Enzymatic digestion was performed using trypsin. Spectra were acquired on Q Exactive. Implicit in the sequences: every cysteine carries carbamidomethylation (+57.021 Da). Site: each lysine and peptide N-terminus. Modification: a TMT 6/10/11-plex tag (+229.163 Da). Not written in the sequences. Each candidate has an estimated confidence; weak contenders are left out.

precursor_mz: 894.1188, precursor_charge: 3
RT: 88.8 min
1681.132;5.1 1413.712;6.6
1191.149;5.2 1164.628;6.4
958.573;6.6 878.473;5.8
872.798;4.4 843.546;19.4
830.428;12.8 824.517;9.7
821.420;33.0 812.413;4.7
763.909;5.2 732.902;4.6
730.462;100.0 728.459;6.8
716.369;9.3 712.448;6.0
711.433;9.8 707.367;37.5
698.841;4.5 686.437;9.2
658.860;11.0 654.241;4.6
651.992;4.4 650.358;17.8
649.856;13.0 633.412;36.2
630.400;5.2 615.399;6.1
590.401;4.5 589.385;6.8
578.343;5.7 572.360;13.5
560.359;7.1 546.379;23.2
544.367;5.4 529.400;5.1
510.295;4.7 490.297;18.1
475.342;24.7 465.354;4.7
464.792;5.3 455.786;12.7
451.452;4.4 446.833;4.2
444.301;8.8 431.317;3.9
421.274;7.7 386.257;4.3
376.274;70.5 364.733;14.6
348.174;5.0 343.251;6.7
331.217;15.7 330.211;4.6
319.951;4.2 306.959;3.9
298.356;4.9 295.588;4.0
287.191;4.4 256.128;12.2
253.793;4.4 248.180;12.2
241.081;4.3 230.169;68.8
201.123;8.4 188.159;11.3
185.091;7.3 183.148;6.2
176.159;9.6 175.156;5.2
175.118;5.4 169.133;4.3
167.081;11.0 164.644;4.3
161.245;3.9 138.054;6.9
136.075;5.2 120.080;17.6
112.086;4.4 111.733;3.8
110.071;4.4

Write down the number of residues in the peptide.
The peptide is 19 residues long.

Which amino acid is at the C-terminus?
Lysine (K).

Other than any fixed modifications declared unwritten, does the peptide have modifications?
Yes. To report: phosphorylation on S6 and phosphorylation on S7.

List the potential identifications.
TLQRLS(ph)S(ph)GFDDIDLPSAVK
Estimated probability: 99%
Runners-up: none

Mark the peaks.
112.086	Imm-R-17
120.080	Imm-F
167.081	int(PS-18)
185.091	int(PS)
230.169	intact tag
256.128	int(PSA)
331.217	b1
364.733	b4^2+
376.274	y1
421.274	b5^2+
444.301	b2
455.786	b6-98^2+
475.342	y2
544.367	a3
546.379	y3
572.360	b3
615.399	y4-18
633.412	y4
698.841	b10-98^2+
711.433	b4-17
712.448	y5-18
728.459	b4
730.462	y5
824.517	b5-17
843.546	y6
958.573	y7

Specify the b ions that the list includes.
b1, b2, b3, b4 and b5.

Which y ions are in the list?
y1, y2, y3, y4, y5, y6 and y7.

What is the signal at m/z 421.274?
You are looking at b5^2+ at m/z 421.274, which corresponds to the first 5 residues (TLQRL), charge 2+.